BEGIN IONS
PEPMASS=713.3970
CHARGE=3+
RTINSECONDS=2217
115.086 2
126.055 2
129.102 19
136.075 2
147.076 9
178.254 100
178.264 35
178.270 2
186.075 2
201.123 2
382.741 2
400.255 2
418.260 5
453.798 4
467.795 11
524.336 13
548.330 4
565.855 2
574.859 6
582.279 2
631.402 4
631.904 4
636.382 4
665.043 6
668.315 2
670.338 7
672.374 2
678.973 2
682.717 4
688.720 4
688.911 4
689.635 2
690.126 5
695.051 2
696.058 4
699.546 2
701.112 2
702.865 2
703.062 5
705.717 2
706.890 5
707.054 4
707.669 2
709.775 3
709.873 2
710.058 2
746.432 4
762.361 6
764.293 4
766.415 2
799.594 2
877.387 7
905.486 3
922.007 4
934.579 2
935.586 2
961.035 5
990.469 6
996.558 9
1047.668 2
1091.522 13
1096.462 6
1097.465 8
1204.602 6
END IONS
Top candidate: LSKAVHKAVLTIDEKGTEAAG
Reliability: secure, 99%
Mods: none; Formula: C93H160N26O31; Calculated mass: 2137.1743 Da; Precursor error: -2.4 ppm; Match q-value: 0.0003; Protein: Alpha-1-antitrypsin (SERPINA1, P01009)
Marked peaks:
| m/z | ion |
|---|---|
| 147.076 | y2 |
| 201.123 | b2 |
| 382.741 | b7(2+) |
| 400.255 | b4 |
| 418.260 | b8(2+) |
| 467.795 | b9(2+) |
| 524.336 | b10(2+) |
| 565.855 | b11-H2O(2+) |
| 574.859 | b11(2+) |
| 631.402 | b12(2+) |
| 631.904 | b12(2+)+i |
| 636.382 | b6 |
| 688.911 | b13(2+) |
| 762.361 | y8 |
| 877.387 | y9 |
| 905.486 | y18(2+) |
| 934.579 | b9 |
| 935.586 | b9+i |
| 961.035 | b18(2+) |
| 990.469 | y10 |
| 996.558 | b19(2+) |
| 1047.668 | b10 |
| 1091.522 | y11 |
| 1204.602 | y12 |

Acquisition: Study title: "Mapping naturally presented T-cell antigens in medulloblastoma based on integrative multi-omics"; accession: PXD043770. The sample was sourced from Homo sapiens. Immunopeptidomics atlas of medulloblastoma: HLA class I and class II peptides were immunoprecipitated from tumors of patients and sequenced by LC-MS/MS to find tumor-associated antigens, compared against a benign immunopeptidome database and integrated with transcriptomic and epigenetic data. Each tumor gives HLA class I and, for some, class II eluates, often with repeated injections. Recorded for this sample: material: brain tumor tissue; clinical group: medulloblastoma; extract: HLA class II immunoprecipitation (Tü39 and L243). The peptides were analyzed without enzymatic digestion. How were the spectra acquired? On Orbitrap Fusion Lumos, using HCD.